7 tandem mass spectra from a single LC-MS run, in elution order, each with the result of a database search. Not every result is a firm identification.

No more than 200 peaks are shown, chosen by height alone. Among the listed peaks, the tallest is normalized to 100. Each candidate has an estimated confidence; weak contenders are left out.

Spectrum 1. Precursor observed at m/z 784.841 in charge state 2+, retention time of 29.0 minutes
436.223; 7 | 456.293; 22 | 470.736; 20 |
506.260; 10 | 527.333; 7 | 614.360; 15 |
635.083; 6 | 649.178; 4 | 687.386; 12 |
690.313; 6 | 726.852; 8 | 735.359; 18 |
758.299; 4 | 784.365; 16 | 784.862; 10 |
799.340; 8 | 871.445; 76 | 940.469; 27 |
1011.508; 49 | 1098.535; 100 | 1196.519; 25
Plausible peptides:
1. GDTVSAS[Phospho]PC[Carbamidomethyl]SAPLAR (0.99)
Modified residues: phosphorylation on S7 and carbamidomethylation on C9 | Formula: C60H102N19O26PS | Explained intensity: 81% | Protein's organism: Homo sapiens | Measured neutral mass: 1567.667 Da
Assigned peaks: {"436.223": "y8(2+)", "456.293": "y4", "470.736": "y9-H3PO4(2+)", "506.260": "y10-H3PO4(2+)", "527.333": "y5", "614.360": "y6", "690.313": "y13-NH3(2+)", "871.445": "y8", "940.469": "y9-H3PO4", "1011.508": "y10-H3PO4", "1098.535": "y11-H3PO4", "1196.519": "y11"}

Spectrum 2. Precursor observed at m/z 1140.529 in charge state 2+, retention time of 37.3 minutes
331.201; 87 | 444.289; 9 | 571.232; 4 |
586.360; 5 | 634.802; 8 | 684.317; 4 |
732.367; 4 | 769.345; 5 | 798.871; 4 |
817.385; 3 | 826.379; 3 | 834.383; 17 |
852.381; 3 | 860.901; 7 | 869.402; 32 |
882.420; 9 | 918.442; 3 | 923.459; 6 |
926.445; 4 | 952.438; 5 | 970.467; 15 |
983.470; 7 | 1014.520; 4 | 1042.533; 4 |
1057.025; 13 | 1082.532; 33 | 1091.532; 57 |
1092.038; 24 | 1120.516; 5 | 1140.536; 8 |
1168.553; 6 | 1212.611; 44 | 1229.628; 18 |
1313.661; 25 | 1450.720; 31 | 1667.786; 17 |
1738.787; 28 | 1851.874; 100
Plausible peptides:
1. S[Phospho]PSTTYLHTPTPSEDAAIPSK (0.90)
Modified residues: phosphorylation on S1 | Formula: C96H151N24O38P | Explained intensity: 81% | Protein's organism: Homo sapiens | Measured neutral mass: 2279.043 Da
Assigned peaks: {"331.201": "y3", "444.289": "y4", "586.360": "y6", "732.367": "b7-H3PO4", "798.871": "b15-H3PO4(2+)", "834.383": "b16-H3PO4(2+)", "869.402": "b8-H3PO4", "926.445": "b18-H3PO4(2+)", "970.467": "b9-H3PO4", "1014.520": "y10", "1057.025": "y20(2+)", "1091.532": "p-H3PO4(2+)", "1092.038": "p-H3PO4(2+) iso1", "1140.536": "p(2+)", "1168.553": "b11-H3PO4", "1212.611": "y12", "1313.661": "y13", "1450.720": "y14", "1667.786": "b16-H3PO4", "1738.787": "b17-H3PO4", "1851.874": "b18-H3PO4"}

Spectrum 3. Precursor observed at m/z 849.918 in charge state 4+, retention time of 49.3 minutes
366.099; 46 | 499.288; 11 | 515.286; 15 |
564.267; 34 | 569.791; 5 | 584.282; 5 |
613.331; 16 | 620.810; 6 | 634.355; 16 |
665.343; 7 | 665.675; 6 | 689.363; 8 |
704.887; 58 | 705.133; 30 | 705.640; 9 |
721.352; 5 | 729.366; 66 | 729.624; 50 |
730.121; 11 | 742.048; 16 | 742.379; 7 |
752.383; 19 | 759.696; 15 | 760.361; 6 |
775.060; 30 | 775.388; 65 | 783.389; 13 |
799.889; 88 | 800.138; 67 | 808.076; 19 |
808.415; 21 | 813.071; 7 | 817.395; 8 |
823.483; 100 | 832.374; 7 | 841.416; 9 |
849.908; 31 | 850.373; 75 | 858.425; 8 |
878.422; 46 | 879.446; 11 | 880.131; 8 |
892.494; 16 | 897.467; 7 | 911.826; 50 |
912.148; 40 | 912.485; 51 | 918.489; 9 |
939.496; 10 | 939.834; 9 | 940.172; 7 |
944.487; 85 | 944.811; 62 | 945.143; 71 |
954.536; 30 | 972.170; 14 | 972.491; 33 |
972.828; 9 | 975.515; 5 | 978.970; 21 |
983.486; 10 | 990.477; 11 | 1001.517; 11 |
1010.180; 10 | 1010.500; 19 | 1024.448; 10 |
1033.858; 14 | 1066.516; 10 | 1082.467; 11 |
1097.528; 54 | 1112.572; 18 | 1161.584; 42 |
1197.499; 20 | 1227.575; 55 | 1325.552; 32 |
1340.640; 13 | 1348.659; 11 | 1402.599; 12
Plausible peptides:
1. TVPST[Phospho]PTLVVPHRTDGFAEAIHS[Phospho]PQVAGVPR (0.45)
2. TVPS[Phospho]TPTLVVPHRTDGFAEAIHS[Phospho]PQVAGVPR (0.20)
3. T[Phospho]VPSTPTLVVPHRTDGFAEAIHS[Phospho]PQVAGVPR (0.15)
4. TVPSTPT[Phospho]LVVPHRTDGFAEAIHS[Phospho]PQVAGVPR (0.10)
Too few site-determining ions to place the modification firmly.
Protein's organism: Homo sapiens | Measured neutral mass: 3395.643 Da
Assigned peaks, taking the likeliest candidate: {"515.286": "y10-H3PO4(2+)", "564.267": "y10(2+)", "620.810": "y11(2+)", "775.388": "b14-NH3(2+)", "799.889": "y29(4+)", "800.138": "y29(4+) iso1", "823.483": "y8", "841.416": "b15(2+)", "858.425": "y16(2+)", "892.494": "y9-H3PO4", "912.148": "y25(3+)", "912.485": "y25(3+) iso1", "944.487": "y26(3+)", "978.970": "b18(2+)", "990.477": "y9", "1112.572": "y21-H3PO4(2+)", "1161.584": "y21(2+)"}

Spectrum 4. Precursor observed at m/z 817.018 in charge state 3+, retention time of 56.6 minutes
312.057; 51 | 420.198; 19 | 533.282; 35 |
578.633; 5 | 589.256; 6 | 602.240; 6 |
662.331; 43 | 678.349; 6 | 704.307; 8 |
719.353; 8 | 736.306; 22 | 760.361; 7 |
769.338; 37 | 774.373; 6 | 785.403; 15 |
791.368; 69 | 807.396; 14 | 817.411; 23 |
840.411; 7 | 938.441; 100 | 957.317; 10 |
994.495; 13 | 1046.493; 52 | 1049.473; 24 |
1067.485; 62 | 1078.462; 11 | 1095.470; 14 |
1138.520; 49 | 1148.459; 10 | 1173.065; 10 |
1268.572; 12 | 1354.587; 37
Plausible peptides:
1. EMDTART[Phospho]PLSEAEFEEIMNR (0.80)
2. EMDT[Phospho]ARTPLSEAEFEEIMNR (0.05)
Too few site-determining ions to place the modification firmly.
Protein's organism: Homo sapiens | Measured neutral mass: 2448.032 Da
Assigned peaks, taking the likeliest candidate: {"420.198": "y3", "533.282": "y4", "662.331": "y5", "704.307": "b6", "791.368": "y6", "938.441": "y7", "1049.473": "y8-H2O", "1067.485": "y8", "1095.470": "b9", "1138.520": "y9", "1354.587": "y11"}

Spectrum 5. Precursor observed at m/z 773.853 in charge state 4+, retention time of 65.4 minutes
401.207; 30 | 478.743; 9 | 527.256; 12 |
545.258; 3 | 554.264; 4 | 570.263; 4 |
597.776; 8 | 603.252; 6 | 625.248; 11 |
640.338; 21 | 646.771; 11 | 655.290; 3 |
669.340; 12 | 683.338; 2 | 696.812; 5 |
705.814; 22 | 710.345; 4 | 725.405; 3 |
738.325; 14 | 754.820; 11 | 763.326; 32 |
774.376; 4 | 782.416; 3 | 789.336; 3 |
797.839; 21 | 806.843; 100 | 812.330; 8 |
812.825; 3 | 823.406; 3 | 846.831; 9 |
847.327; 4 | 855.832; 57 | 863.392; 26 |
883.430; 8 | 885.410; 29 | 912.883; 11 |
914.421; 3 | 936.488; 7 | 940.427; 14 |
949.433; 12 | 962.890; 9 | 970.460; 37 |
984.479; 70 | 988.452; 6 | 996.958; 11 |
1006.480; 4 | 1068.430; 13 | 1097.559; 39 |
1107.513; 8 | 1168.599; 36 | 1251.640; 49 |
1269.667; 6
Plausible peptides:
1. DSLLDGHFVLATLSDTDSHSQDLGS[Phospho]PER (0.99)
Modified residues: phosphorylation on S25 | Formula: C127H199N36O52P | Explained intensity: 82% | Protein's organism: Homo sapiens | Measured neutral mass: 3091.383 Da
Assigned peaks: {"401.207": "y3", "527.256": "y5-H3PO4", "554.264": "y10-H3PO4(2+)", "597.776": "y11-H3PO4(2+)", "603.252": "y10(2+)", "640.338": "y6-H3PO4", "646.771": "y11(2+)", "655.290": "y12-H3PO4(2+)", "705.814": "y13-H3PO4(2+)", "738.325": "y6", "763.326": "y14-H3PO4(2+)", "806.843": "y15-H3PO4(2+)", "812.330": "y14(2+)", "812.825": "y14(2+) iso1", "823.406": "b23(3+)", "846.831": "y15-H2O(2+)", "847.327": "y15-H2O(2+) iso1", "855.832": "y15(2+)", "863.392": "y16-H3PO4(2+)", "883.430": "y8-H3PO4", "885.410": "b8", "949.433": "y18-H3PO4(2+)", "962.890": "y17(2+)", "970.460": "y9-H3PO4", "984.479": "b9", "1068.430": "y9", "1097.559": "b10", "1107.513": "y10-H3PO4", "1168.599": "b11", "1251.640": "b12-H2O", "1269.667": "b12"}

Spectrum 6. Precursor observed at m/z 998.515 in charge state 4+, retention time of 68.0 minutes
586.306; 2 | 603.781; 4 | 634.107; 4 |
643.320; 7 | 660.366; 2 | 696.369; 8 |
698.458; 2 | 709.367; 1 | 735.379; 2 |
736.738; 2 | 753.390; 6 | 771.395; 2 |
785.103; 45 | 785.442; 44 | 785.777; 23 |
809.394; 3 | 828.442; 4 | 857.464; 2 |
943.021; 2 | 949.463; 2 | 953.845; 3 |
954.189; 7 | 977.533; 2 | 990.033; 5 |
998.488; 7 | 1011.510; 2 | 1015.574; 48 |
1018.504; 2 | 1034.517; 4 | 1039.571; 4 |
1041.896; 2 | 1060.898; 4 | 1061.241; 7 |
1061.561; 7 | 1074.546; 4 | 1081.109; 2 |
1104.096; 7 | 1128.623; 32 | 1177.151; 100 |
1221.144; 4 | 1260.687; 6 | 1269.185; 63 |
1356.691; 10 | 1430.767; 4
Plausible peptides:
1. GGTLGGGTLGPPS[Phospho]PPGAPSPPEPGGEIELVFRPHPLLVEK (0.50)
2. GGTLGGGT[Phospho]LGPPSPPGAPSPPEPGGEIELVFRPHPLLVEK (0.05)
Too few site-determining ions to place the modification firmly.
Measured neutral mass: 3990.031 Da
Assigned peaks, taking the likeliest candidate: {"696.369": "b9-H2O", "698.458": "y6", "753.390": "b10-H2O", "771.395": "b10", "785.103": "y21(3+)", "785.442": "y21(3+) iso1", "785.777": "y21(3+) iso2", "953.845": "y27(3+)", "1015.574": "y18(2+)", "1034.517": "b13-H3PO4", "1128.623": "y20(2+)", "1177.151": "y21(2+)", "1260.687": "y23-NH3(2+)", "1269.185": "y23(2+)", "1356.691": "b17-H3PO4"}

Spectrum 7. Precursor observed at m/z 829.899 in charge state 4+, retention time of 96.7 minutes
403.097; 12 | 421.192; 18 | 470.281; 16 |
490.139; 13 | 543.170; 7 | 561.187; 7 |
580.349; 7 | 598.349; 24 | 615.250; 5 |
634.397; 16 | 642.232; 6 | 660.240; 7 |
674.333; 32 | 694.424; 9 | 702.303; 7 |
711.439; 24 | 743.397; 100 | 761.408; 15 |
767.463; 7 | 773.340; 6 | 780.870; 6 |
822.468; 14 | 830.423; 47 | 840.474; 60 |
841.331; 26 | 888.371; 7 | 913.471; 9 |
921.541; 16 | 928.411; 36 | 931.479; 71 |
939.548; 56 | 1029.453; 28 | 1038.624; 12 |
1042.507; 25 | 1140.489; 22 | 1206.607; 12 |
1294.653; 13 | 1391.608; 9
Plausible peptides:
1. ATLQALLEVVASDDGDVLDSFQTSPSTES[Phospho]LK (0.30)
2. ATLQALLEVVASDDGDVLDSFQTSPS[Phospho]TESLK (0.25)
3. ATLQALLEVVASDDGDVLDSFQTSPST[Phospho]ESLK (0.15)
4. ATLQALLEVVASDDGDVLDSFQTS[Phospho]PSTESLK (0.15)
Too few site-determining ions to place the modification firmly.
Protein's organism: Homo sapiens | Measured neutral mass: 3315.567 Da
Assigned peaks, taking the likeliest candidate: {"421.192": "y7(2+)", "580.349": "b6-H2O", "598.349": "b6", "694.424": "b7-NH3", "711.439": "b7", "743.397": "y7-H3PO4", "822.468": "b8-H2O", "840.474": "b8", "921.541": "b9-H2O", "928.411": "y8", "931.479": "y9-H3PO4", "939.548": "b9", "1029.453": "y9", "1038.624": "b10", "1140.489": "y10-NH3", "1206.607": "y11-H3PO4", "1391.608": "y12"}

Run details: The sample comes from Homo sapiens. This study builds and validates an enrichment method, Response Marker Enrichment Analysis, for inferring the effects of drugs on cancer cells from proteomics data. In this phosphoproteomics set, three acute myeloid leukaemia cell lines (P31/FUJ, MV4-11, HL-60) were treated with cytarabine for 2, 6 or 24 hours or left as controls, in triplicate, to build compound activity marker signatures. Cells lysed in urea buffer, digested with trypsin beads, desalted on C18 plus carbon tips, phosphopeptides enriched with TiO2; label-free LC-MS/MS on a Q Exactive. The sample: strain: MV4-11; material: acute myeloid leukaemia cell line cells; health: acute myeloid leukaemia; extract: phosphopeptide enrichment (TiO2). Proteins were digested with trypsin. Measurements were performed with Q Exactive as the instrument.